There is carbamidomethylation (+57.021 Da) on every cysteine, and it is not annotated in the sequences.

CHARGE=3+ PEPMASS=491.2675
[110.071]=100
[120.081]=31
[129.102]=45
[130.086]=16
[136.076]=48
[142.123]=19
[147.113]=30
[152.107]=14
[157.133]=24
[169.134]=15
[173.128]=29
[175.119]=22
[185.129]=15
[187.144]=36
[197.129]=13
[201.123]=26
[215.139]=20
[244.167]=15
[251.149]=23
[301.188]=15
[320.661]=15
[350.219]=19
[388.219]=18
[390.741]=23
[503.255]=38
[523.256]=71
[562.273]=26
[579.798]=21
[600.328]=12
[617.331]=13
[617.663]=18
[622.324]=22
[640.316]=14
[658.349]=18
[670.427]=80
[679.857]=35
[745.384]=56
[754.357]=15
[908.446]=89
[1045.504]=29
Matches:
1. LTVLHYSGNVSGPK (99%)
Modifications: none | Calculated monoisotopic mass: 1470.7831 Da | Share of listed intensity explained: 65% | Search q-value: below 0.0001 | Protein: 480-kDa ankyrinG (Ank3, W6PPR4) | Position in protein: 2529-2542 | Taxon: Mus musculus | Precursor neutral mass: 1470.781 Da
Interpreted peaks: [(147.11, "y1 +K"), (244.17, "y2 +P"), (301.19, "y3 +G"), (388.22, "y4 +S"), (658.35, "y7 +GNV"), (745.38, "y8 +S"), (908.45, "y9 +Y"), (1045.50, "y10 +H"), (523.26, "y10^2"), (579.80, "y11^2 +L"), (679.86, "y13^2 +TV"), (215.14, "b2 +LT"), (129.10, "y1-18"), (130.09, "y1-17"), (197.13, "b2-18"), (187.14, "a2"), (173.13, "int. TV-28"), (201.12, "int. TV"), (251.15, "int. LH"), (350.22, "int. VLH"), (110.07, "imm. H"), (136.08, "imm. Y")]

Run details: Species listed for the study: Homo sapiens and Mus musculus. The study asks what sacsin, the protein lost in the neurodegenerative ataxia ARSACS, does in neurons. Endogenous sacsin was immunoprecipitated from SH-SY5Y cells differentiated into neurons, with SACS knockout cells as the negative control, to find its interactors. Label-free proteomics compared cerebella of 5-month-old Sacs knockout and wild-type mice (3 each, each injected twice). Proteins were proteolysed with trypsin. These are HCD spectra.